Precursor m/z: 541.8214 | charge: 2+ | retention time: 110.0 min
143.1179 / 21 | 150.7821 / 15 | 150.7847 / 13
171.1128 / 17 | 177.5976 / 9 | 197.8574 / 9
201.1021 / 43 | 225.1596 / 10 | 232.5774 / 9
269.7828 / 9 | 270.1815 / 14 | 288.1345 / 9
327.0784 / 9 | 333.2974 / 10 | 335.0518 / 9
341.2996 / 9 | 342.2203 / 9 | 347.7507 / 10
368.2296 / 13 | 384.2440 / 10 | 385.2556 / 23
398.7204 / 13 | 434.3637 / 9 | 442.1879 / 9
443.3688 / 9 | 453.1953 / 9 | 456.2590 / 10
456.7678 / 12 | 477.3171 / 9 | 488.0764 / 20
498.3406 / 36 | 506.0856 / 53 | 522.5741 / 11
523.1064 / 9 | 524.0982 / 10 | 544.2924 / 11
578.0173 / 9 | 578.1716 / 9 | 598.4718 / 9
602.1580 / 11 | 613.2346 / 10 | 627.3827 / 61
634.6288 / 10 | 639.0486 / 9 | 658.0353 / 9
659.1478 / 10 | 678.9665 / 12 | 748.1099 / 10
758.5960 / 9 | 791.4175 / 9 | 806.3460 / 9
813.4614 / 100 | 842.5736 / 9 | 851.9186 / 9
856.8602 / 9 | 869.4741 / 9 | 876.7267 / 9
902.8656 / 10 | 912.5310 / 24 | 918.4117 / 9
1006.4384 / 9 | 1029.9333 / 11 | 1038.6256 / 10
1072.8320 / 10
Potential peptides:
1. GLVWELPLR (0.99)
Modifications: none
Elemental formula: C52H83N13O12
Theoretical neutral mass: 1081.6284 Da
Explained intensity: 37%
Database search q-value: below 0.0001
Source protein: pullulanase (CHLRE_11g476650v5, A0A2K3D8D2)
Position in protein: 127-135
Organism: Chlamydomonas reinhardtii
Residues the ladder does not order: G1-L2, P7-R9
Peak identities: a2 (143.1179); b2 (171.1128); b3 (270.1815); y3-17 (368.2296); y3 (385.2556); y6-17^2 (398.7204); b4 (456.2590); y7^2 (456.7678); y4 (498.3406); y5 (627.3827); y6 (813.4614); y7 (912.5310)

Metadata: The sample was sourced from Chlamydomonas reinhardtii. Recorded for this sample: material: soluble secretome of mating gametes; extract: SDS-PAGE gel slice, tryptic digest. The sample was digested using trypsin. Spectra were acquired on Orbitrap Fusion.